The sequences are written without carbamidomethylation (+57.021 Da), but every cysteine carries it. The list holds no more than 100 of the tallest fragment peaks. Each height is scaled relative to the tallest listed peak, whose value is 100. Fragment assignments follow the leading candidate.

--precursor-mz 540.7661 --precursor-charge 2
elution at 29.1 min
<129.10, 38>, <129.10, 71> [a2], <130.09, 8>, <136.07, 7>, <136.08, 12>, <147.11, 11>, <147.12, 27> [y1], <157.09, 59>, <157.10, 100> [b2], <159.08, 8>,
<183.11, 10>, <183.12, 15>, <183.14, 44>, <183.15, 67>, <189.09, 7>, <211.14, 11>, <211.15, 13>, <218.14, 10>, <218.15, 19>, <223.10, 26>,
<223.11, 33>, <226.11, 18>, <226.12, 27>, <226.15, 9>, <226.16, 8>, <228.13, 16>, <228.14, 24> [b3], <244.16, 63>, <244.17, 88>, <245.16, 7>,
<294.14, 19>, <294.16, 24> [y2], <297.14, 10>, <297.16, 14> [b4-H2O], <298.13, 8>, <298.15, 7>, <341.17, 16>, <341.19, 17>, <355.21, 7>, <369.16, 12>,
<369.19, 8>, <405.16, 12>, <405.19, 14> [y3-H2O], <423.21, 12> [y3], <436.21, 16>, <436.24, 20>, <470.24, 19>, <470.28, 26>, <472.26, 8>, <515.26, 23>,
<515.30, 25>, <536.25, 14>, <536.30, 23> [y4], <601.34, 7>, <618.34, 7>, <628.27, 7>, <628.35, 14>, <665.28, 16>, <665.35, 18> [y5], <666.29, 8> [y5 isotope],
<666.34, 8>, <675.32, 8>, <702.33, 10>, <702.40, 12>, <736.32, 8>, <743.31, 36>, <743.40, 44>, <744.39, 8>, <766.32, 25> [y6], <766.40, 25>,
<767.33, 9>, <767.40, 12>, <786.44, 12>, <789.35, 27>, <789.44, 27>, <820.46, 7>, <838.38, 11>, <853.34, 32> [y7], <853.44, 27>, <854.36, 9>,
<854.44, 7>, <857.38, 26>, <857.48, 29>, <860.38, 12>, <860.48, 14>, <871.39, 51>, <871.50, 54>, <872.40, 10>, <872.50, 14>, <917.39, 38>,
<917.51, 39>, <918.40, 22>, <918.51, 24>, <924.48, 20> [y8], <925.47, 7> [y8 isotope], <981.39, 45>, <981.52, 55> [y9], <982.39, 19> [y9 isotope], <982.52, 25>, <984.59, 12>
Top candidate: VGASTEIEM(+15.99)K - very high, 99%
PTMs: oxidation on M9
Molecular formula: C44H77N11O18S
Theoretical neutral mass: 1079.5169 Da
Explained intensity: 23%
Bonds covered: 9 of 9
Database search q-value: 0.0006

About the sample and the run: The digesting enzyme was trypsin. These spectra were measured on Orbitrap Fusion Lumos. MS2 resolution: low (0.5 m/z tolerance).